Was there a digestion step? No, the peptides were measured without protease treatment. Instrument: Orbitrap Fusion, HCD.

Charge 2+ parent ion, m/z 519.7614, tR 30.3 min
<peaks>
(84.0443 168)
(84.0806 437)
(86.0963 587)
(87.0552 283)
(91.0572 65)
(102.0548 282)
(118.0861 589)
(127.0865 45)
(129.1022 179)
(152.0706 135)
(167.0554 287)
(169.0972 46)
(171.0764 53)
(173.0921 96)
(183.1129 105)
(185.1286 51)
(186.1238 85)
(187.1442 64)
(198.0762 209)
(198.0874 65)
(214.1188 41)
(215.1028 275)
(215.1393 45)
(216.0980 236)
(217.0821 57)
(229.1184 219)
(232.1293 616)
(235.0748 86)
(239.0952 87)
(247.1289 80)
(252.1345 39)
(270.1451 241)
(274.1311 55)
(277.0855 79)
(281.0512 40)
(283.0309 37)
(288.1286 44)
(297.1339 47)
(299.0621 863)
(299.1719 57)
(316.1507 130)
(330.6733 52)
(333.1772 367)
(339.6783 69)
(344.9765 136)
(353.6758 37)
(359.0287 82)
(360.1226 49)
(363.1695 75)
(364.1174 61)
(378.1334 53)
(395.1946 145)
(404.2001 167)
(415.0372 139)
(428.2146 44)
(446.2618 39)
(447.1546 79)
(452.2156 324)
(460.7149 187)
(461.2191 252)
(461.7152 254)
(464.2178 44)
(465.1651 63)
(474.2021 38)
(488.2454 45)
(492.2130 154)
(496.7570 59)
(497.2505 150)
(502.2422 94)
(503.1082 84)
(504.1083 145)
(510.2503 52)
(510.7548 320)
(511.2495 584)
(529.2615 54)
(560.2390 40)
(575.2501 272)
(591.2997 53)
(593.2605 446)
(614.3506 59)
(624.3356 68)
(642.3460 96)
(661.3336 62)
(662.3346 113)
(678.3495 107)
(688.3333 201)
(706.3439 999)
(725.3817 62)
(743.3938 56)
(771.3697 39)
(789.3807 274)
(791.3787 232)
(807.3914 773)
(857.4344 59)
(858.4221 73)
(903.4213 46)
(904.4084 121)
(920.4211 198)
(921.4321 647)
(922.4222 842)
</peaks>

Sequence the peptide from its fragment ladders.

The precursor has m/z 519.7614 and charge 2+, which gives a neutral mass of 1037.508 Da.

The y ladder begins at 19.018 (water plus a proton) and is read from the C-terminus:
y1 118.0861: +99.0683 = V
y2 232.1293: +114.0432 = N
y3 333.1772: +101.0479 = T
y4 446.2618: +113.0846 = L/I
Subtracting the last y ion from MH+: 592.25 = an unresolved gap

Stepping through the b ions from the N-terminus, beginning from a proton (1.007):
b? 363.1695: +362.1622 = an unresolved gap
b? 492.2130: +129.0435 = E
b? 593.2605: +101.0475 = T
b? 706.3439: +113.0834 = L/I
b? 807.3914: +101.0475 = T
b? 921.4321: +114.0407 = N
Mass difference, last b ion to MH+ minus H2O: 99.07 = V

From these steps alone: [362.1622 Da]ETLTNV. Any L could be I.

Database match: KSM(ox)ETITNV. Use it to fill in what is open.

KSM(ox) weighs 362.162, for the gap of 362.1622.
Whole peptide: calculated 1037.506 Da, measured 1037.508.

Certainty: 99%
Fragment ions:
118.0861: y1 +V
232.1293: y2 +N
333.1772: y3 +T
446.2618: y4 +I
363.1695: b3 +KSM(ox)
492.2130: b4 +E
593.2605: b5 +T
297.1339: b5++
706.3439: b6 +I
353.6758: b6++
807.3914: b7 +T
404.2001: b7++
921.4321: b8 +N
461.2191: b8++
214.1188: y2-H2O
215.1028: y2-NH3
316.1507: y3-NH3
299.1719: b3-CH4SO
428.2146: b4-CH4SO
474.2021: b4-H2O
529.2615: b5-CH4SO
575.2501: b5-H2O
288.1286: b5-H2O++
642.3460: b6-CH4SO
688.3333: b6-H2O
743.3938: b7-CH4SO
789.3807: b7-H2O
395.1946: b7-H2O++
857.4344: b8-CH4SO
903.4213: b8-H2O
904.4084: b8-NH3
452.2156: b8-H2O++
464.2178: a4
678.3495: a6
510.7548: p-H2O++
511.2495: p-NH3++
187.1442: internal TI-CO
198.0874: internal TN-H2O
215.1393: internal TI
216.0980: internal TN
235.0748: internal SM(ox)
277.0855: internal M(ox)E
360.1226: internal M(ox)ET-H2O
364.1174: internal SM(ox)E
378.1334: internal M(ox)ET
465.1651: internal SM(ox)ET
84.0443: Imm-E-H2O
84.0806: Imm-K-NH3
86.0963: Imm-L/I
87.0552: Imm-N
102.0548: Imm-E